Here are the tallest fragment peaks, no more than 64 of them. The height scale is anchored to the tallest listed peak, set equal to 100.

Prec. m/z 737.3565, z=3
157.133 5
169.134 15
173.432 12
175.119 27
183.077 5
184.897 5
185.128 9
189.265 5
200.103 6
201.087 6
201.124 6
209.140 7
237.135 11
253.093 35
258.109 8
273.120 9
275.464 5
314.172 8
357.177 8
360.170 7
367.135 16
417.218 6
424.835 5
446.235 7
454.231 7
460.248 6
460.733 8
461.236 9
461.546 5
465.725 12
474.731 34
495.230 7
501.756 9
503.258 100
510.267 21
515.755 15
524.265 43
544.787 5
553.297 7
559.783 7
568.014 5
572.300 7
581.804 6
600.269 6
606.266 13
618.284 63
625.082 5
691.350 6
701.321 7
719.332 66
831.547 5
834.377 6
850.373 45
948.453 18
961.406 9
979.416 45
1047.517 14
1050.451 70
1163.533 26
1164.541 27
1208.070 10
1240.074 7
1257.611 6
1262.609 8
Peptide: DHNKPVQEVIAEMTN(+0.98)GGVDR [99%]
Elemental formula: C91H148N28O34S; Calculated monoisotopic mass: 2209.0433 Da; Explained intensity: 78%; Backbone bonds with an ion: 14 of 19; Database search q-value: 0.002; Precursor neutral mass: 2209.048 Da; Residues whose order the peaks leave open: D1-H2, P5-V6, Q7-E8, G17-D19
Interpreted peaks: internal IA-CO 157.133, y1 175.119, internal AE-H2O 183.077, internal IA 185.128, internal AE 201.087, b2 253.093, internal QE 258.109, y2-NH3 273.120, internal IAE 314.172, internal VQE 357.177, y7++ 360.170, b3 367.135, y4 446.235, internal PVQE 454.231, b8-H2O++ 465.725, b8++ 474.731, b4 495.230, y5 503.258, b9-NH3++ 515.755, b9++ 524.265, internal PVQEV 553.297, y6-H2O 600.269, y6 618.284, b6 691.350, y7-H2O 701.321, y7 719.332, y8 850.373, b8 948.453, y9-H2O 961.406, y9 979.416, b9 1047.517, y10 1050.451, y11 1163.533, y11 isotope 1164.541, y12 1262.609

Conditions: Digest: trypsin. These are HCD spectra acquired on Orbitrap Fusion.